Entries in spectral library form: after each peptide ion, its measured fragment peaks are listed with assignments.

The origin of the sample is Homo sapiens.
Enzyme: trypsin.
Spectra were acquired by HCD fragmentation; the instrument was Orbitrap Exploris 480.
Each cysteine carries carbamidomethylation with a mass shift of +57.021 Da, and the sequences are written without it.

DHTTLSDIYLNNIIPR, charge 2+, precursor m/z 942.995
(169.097 138); (175.120 99) = y1; (212.103 74); (225.099 105) = a2; (226.364 373);
(236.067 97); (244.166 81); (253.094 999) = b2; (272.172 304) = y2; (299.173 88);
(300.138 56); (313.119 63); (315.113 46); (336.131 146) = b3-H2O; (341.221 60) = int NII;
(354.141 366) = b3; (385.258 114) = y3; (419.168 69); (437.178 239) = b4-H2O; (455.189 143) = b4;
(481.213 106); (532.254 59); (540.280 55) = a5; (550.263 191) = b5-H2O; (568.272 105) = b5;
(637.292 68) = b6-H2O; (655.305 56) = b6; (726.430 133) = y6; (752.322 69) = b7-H2O; (770.332 178) = b7;
(839.514 178) = y7; (865.406 54) = b8-H2O; (876.476 52) = y15-H2O++; (883.417 137) = b8; (885.484 72) = y15++;
(916.475 69); (924.501 209); (924.987 121); (925.484 296); (927.464 53);
(933.990 292) = precursor-H2O++; (986.498 49); (999.486 79); (1002.576 378) = y8; (1028.552 57);
(1046.488 84) = b9; (1115.659 307) = y9; (1159.567 78) = b10; (1202.623 88); (1230.685 264) = y10;
(1273.659 159); (1299.678 71); (1300.671 114); (1317.720 799) = y11; (1386.743 72);
(1399.728 87); (1430.806 332) = y12; (1499.795 81); (1500.765 102); (1514.812 45) = y13-NH3;
(1531.848 517) = y13; (1613.825 69) = b14; (1614.874 166) = y14-H2O; (1632.901 477) = y14
Confidence: 99%

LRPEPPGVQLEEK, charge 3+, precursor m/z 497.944
(157.134 104); (158.093 23); (175.119 120) = b3-H2O++; (185.129 52); (197.129 21);
(203.067 22); (209.104 77); (209.140 25); (223.156 60); (226.349 40);
(226.381 30); (231.114 22); (237.135 22); (240.135 21) = b4-NH3++; (244.166 41);
(251.151 74); (253.166 50) = b2-NH3; (258.145 31) = y2-H2O; (270.193 43) = b2; (274.172 27);
(276.156 42) = y2; (295.164 28); (297.175 57) = b5++; (304.162 137); (322.188 242);
(369.226 57); (387.188 31) = y3-H2O; (405.199 25) = y3; (406.699 999); (424.699 31);
(433.206 65); (435.274 29); (442.218 265); (447.209 21); (450.246 23) = y8++;
(468.295 29) = a4; (481.241 54); (489.757 30); (493.265 27); (496.289 230) = b4;
(509.234 24); (518.284 55) = y4; (541.293 30); (562.248 274); (593.343 73) = b5;
(604.316 23); (628.332 29) = y5-H2O; (629.317 60) = y5-NH3; (646.342 68) = y5; (675.332 559);
(693.362 28); (720.361 32); (721.372 41); (722.377 42); (745.414 26) = y6;
(747.416 158) = b7; (759.465 32); (802.434 96) = y7; (812.391 210); (818.491 26) = a8;
(846.487 32) = b8; (883.429 59); (899.485 106) = y8; (984.529 27)
Confidence: 99%

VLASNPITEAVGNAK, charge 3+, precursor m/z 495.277
(157.134 145); (159.092 55); (173.128 66); (175.119 86); (183.150 143);
(185.132 151); (185.165 999) = a2; (187.144 234) = int IT-CO; (204.135 102); (213.160 479) = b2;
(215.139 61) = int IT; (218.151 54) = y2; (226.119 91); (226.349 259); (226.381 232);
(231.095 53); (233.165 60); (237.124 61); (240.099 56); (244.093 80);
(249.160 113); (261.159 53); (274.119 56); (284.198 79) = b3; (303.205 77);
(309.119 80); (329.183 62); (334.212 55); (374.241 110); (389.214 167) = y4;
(406.137 88); (407.117 73); (424.146 176); (467.260 102) = b5-H2O; (468.249 65) = b5-NH3;
(472.233 89); (473.313 72); (476.252 78); (485.285 217); (486.276 63);
(488.284 131) = y5; (544.345 102); (559.321 174) = y6; (571.300 73); (582.322 82) = b6;
(596.342 53); (606.267 67); (620.330 67); (631.378 288); (688.365 120) = y7;
(704.334 56); (705.339 150); (731.451 97); (733.415 85); (757.365 266);
(773.487 59); (778.447 817) = b8-H2O; (789.411 524) = y8; (803.409 63); (804.411 220);
(832.478 71); (871.469 54); (875.444 134); (891.533 113)
Confidence: 99%

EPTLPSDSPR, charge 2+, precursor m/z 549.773
(120.081 58); (129.102 238); (130.087 19); (136.076 41); (143.118 17);
(147.113 40); (169.134 36); (175.119 63) = y1; (181.098 32); (185.165 30);
(187.109 35); (187.144 102) = int TL-CO; (191.118 26); (197.128 19) = int TL-H2O; (199.108 44) = a2;
(209.092 55) = b2-H2O; (213.160 23); (215.102 20); (215.140 18) = int TL; (219.115 18);
(226.119 19); (226.351 40); (227.102 24) = b2; (244.129 24); (247.112 19);
(272.124 30); (272.172 27) = y2; (282.146 64); (292.130 45); (310.140 197) = b3-H2O;
(328.151 23) = b3; (329.662 153) = y6++; (337.175 23); (359.205 83) = y3; (360.195 25);
(377.219 56); (395.230 82); (405.212 20); (414.236 32); (423.228 21) = b4-H2O;
(458.760 17); (471.295 32); (474.232 24) = y4; (485.258 18) = y9++; (507.260 17);
(531.152 30); (532.250 31); (540.780 17); (561.264 57) = y5; (580.802 28);
(594.801 40); (640.305 29) = y6-H2O; (641.295 25) = y6-NH3; (658.316 999) = y6; (720.391 20);
(771.402 50) = y7; (784.392 34); (809.529 36); (810.545 17); (827.464 98);
(872.448 87) = y8; (883.458 18); (898.432 36); (969.475 50)
Confidence: 99%